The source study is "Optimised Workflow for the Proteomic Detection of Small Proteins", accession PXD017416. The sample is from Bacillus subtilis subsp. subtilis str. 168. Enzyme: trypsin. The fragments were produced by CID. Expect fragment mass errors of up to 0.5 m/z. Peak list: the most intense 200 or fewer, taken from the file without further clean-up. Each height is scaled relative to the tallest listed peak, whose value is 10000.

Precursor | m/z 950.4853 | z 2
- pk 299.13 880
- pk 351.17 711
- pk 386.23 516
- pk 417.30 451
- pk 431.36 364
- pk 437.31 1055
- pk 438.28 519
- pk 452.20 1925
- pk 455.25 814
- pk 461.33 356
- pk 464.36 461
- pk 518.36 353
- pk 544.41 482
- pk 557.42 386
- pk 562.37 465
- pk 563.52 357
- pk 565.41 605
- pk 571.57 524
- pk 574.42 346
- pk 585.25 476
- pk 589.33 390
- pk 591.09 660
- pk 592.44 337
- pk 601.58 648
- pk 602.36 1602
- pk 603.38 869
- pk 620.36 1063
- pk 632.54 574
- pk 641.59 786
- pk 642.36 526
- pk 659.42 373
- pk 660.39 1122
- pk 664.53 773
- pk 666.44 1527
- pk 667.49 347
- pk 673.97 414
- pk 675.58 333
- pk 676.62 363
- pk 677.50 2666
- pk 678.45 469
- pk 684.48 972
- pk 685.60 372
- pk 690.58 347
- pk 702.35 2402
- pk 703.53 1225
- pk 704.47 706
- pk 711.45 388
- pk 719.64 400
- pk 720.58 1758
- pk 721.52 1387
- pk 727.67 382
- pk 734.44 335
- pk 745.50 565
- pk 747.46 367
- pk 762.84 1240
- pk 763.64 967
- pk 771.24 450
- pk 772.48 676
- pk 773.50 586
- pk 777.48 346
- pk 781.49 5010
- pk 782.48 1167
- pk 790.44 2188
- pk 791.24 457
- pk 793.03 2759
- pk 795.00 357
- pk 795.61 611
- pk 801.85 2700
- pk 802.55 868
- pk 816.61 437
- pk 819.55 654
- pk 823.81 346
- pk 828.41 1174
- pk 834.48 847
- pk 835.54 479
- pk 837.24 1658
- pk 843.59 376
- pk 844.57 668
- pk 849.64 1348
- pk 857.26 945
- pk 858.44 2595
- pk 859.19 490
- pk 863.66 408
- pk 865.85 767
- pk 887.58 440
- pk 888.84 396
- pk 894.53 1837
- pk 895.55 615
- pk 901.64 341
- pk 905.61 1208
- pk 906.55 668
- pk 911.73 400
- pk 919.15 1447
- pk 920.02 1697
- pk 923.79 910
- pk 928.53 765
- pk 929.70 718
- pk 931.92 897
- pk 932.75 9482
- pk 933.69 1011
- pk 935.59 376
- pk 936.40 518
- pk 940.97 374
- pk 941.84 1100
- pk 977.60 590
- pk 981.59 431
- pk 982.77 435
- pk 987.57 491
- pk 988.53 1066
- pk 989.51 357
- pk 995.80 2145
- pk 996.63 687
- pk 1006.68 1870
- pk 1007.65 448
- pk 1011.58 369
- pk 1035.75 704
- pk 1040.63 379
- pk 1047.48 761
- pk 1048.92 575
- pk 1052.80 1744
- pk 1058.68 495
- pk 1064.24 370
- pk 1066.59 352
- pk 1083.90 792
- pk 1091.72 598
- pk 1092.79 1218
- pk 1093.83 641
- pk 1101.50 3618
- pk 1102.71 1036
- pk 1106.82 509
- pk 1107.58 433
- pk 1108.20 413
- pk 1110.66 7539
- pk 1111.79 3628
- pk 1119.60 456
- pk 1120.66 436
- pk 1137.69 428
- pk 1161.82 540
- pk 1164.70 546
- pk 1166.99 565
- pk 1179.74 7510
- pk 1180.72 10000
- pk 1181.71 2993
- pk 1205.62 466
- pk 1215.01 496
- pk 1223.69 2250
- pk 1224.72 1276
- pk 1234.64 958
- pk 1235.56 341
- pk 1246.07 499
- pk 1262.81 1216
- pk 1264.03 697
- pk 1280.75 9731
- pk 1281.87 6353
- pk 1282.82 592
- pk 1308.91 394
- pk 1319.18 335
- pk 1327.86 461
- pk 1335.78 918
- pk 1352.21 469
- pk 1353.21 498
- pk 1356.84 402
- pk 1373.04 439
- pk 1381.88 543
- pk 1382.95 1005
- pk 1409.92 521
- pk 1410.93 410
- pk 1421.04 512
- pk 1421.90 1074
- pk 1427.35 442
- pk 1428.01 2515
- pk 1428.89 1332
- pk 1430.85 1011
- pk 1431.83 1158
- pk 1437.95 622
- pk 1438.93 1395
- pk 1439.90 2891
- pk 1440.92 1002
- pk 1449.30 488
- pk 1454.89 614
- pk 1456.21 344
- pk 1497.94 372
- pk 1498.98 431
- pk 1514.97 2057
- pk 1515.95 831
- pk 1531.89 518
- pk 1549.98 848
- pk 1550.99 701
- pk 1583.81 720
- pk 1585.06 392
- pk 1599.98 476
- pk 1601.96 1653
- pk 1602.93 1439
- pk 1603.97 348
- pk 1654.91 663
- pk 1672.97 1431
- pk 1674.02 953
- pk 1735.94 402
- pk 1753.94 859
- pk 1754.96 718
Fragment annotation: 299.13: b3; 351.17: y3; 386.23: b4; 452.20: y4; 455.25: b5-H2O; 565.41: y5; 592.44: a6; 602.36: b6-H2O; 620.36: b6; 659.42: b7-H2O; 666.44: y6; 667.49: y6 isotope; 677.50: b7; 678.45: b7 isotope; 772.48: b8-H2O; 781.49: y7; 782.48: y7 isotope; 790.44: b8; 791.24: b8 isotope; 837.24: y16(2+); 887.58: b9-H2O; 894.53: y8; 895.55: y8 isotope; 905.61: b9; 906.55: b9 isotope; 941.84: prec-H2O(2+); 977.60: y9-H2O; 988.53: b10-H2O; 989.51: b10-H2O isotope; 995.80: y9; 996.63: y9 isotope; 1006.68: b10; 1007.65: b10 isotope; 1101.50: b11-H2O; 1110.66: y10; 1111.79: y10 isotope; 1119.60: b11; 1223.69: y11; 1224.72: y11 isotope; 1234.64: b12; 1235.56: b12 isotope; 1262.81: y12-H2O; 1280.75: y12; 1281.87: y12 isotope; 1335.78: b13; 1428.01: y13; 1428.89: y13 isotope; 1430.85: b14-H2O; 1514.97: y14; 1515.95: y14 isotope; 1531.89: b15-H2O; 1549.98: b15; 1550.99: b15 isotope; 1601.96: y15; 1602.93: y15 isotope; 1654.91: y16-H2O; 1672.97: y16; 1674.02: y16 isotope; 1735.94: b17-H2O; 1753.94: b17
Candidate: [Carbamidomethyl]-AVASSFGLDTIDTLTGFK (confidence 60%)